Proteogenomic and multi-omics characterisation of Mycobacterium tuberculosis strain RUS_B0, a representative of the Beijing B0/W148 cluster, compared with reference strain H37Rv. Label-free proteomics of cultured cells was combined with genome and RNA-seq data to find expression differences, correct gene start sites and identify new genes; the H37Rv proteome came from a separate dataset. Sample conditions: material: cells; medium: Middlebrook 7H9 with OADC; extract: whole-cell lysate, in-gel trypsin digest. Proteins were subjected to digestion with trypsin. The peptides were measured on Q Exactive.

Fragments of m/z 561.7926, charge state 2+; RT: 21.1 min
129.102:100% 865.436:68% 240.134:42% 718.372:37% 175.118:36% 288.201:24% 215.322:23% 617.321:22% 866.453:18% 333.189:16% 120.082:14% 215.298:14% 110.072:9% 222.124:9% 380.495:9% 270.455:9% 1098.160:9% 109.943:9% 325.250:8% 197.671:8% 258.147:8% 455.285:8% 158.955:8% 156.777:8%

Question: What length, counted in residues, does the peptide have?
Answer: 9 residues long.

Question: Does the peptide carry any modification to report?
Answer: No reportable modification.

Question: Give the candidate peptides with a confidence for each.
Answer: EKFTAEELR, 0.99

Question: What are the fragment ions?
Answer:
120.082  F immonium
175.118  y_1
240.134  b_2-H2O
258.147  b_2
288.201  y_2
617.321  y_5
718.372  y_6
865.436  y_7

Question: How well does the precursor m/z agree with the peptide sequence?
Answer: The computed m/z is 561.7931; the error is therefore -0.9 ppm.

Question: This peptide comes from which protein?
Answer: Heparin-binding hemagglutinin (hbhA, P9WIP9), residues 73 to 81.